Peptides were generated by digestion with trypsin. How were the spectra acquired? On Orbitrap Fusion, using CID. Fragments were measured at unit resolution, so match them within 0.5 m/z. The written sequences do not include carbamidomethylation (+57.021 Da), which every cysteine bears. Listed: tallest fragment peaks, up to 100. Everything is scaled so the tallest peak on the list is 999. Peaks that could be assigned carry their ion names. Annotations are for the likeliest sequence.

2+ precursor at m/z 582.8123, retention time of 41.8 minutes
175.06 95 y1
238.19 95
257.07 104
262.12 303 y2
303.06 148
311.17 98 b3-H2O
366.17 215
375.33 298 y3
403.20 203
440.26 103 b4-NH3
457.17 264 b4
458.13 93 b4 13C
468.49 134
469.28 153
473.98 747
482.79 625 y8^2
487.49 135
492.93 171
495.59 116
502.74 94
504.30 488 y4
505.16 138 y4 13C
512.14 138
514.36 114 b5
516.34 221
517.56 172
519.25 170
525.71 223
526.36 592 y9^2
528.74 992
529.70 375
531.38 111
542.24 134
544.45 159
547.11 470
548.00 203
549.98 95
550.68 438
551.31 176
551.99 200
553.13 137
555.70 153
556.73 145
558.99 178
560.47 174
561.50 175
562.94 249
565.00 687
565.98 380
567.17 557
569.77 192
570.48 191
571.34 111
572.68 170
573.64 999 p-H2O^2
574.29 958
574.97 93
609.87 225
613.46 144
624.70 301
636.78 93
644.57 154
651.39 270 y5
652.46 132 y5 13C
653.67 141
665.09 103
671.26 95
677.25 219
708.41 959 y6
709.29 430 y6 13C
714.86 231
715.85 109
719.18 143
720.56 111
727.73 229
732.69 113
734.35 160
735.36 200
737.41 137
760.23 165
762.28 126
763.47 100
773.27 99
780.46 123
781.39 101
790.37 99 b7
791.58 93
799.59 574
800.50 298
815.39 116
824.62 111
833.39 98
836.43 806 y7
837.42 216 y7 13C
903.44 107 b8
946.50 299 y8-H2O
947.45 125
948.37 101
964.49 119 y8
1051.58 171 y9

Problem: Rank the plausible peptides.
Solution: ISQQGFEISR, probability 99%

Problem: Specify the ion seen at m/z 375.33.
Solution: That's y3 at m/z 375.33, in other words the last 3 residues (ISR), charge 1+.

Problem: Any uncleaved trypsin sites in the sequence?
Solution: Zero missed sites.